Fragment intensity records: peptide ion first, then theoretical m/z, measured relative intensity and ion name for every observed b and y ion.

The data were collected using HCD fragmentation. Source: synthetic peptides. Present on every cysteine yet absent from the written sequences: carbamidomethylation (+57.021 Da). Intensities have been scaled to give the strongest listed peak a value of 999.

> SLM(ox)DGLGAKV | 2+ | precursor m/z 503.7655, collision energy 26
> 118.086  40 [y1]
> 201.123  360 [b2]
> 246.181  150 [y2]
> 317.218  40 [y3]
> 348.159  80 [b3]
> 374.240  180 [y4]
> 403.707  290 [y8^2]
> 445.226  20 [b9^2]
> 460.250  160 [y9^2]
> 463.186  30 [b4]
> 487.324  40 [y5]
> 520.207  30 [b5]
> 544.345  160 [y6]
> 633.291  40 [b6]
> 659.372  420 [y7]
> 690.313  30 [b7]
> 761.350  70 [b8]
> 806.408  999 [y8]

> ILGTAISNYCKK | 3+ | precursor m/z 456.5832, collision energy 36
> 147.113  290 [y1]
> 227.175  140 [b2]
> 275.208  200 [y2]
> 400.192  80 [y6^2]
> 435.238  330 [y3]
> 456.734  180 [y7^2]
> 492.253  80 [y8^2]
> 571.287  60 [y10^2]
> 598.302  200 [y4]
> 712.345  160 [y5]
> 799.377  999 [y6]
> 912.461  340 [y7]
> 983.498  160 [y8]

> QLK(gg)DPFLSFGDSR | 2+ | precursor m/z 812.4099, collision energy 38
> 175.119  70 [y1]
> 242.150  30 [b2]
> 262.151  639 [y2]
> 377.178  20 [y3]
> 434.199  60 [y4]
> 484.288  80 [b3]
> 668.300  280 [y6]
> 781.384  160 [y7]
> 928.452  80 [y8]
> 1025.505  999 [y9]
> 1140.532  170 [y10]
> 1382.670  50 [y11]

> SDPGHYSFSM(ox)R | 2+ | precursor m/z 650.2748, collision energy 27
> 472.208  120 [y7^2]
> 494.199  30 [b5]
> 500.719  30 [y8^2]
> 549.245  999 [y9^2]
> 556.255  10 [y4]
> 606.759  20 [y10^2]
> 643.287  70 [y5]
> 657.263  20 [b6]
> 806.350  100 [y6]
> 943.409  10 [y7]
> 1000.431  20 [y8]
> 1097.483  10 [y9]

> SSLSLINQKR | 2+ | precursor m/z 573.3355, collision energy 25
> 429.761  749 [y7^2]
> 486.303  999 [y8^2]
> 545.315  749 [y4]
> 658.399  999 [y5]
> 771.484  500 [y6]
> 858.516  999 [y7]

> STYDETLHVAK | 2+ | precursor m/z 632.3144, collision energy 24
> 147.113  120 [y1]
> 189.087  320 [b2]
> 218.150  200 [y2]
> 317.218  140 [y3]
> 454.277  220 [y4]
> 467.177  110 [b4]
> 538.275  999 [y9^2]
> 567.361  120 [y5]
> 588.798  170 [y10^2]
> 668.409  260 [y6]
> 797.452  290 [y7]
> 810.352  30 [b7]
> 912.479  689 [y8]
> 947.411  90 [b8]
> 1046.479  200 [b9]
> 1075.542  639 [y9]
> 1117.516  170 [b10]